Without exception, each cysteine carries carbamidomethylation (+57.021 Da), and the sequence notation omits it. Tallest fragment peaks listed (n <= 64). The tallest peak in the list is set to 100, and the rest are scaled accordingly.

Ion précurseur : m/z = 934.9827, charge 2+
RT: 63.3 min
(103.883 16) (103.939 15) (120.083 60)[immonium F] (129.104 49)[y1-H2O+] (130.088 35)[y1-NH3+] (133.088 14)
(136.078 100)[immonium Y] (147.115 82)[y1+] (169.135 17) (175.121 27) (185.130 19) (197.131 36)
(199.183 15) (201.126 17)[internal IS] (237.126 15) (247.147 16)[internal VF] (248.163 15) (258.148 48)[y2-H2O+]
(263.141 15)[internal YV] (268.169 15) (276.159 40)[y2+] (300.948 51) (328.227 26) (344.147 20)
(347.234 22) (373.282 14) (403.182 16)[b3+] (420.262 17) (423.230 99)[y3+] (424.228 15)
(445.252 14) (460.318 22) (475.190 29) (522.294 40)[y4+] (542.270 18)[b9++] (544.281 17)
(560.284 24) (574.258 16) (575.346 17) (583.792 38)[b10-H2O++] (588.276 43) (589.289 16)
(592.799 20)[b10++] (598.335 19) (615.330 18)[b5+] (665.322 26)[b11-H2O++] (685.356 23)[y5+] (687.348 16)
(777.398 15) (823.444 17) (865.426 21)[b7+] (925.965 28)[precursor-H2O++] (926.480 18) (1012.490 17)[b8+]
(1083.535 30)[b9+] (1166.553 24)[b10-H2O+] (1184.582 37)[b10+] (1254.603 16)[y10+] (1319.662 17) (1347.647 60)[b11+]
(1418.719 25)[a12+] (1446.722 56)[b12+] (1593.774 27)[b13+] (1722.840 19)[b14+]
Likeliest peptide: MRDVISYFATYVFEK (prob. 99%)
Elemental formula: C88H129N19O24S
Theoretical neutral mass: 1867.9179 Da
Bonds covered: 10 of 14
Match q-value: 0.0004
Precursor neutral mass: 1867.951 Da

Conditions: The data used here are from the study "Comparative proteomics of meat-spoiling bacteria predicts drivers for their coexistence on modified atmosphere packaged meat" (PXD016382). Experimental condition: material: bacterial cells; medium: meat simulation medium; time: exponential growth phase. Digestion protease: trypsin. Tandem mass spectra were obtained on Q Exactive HF-X by means of HCD fragmentation.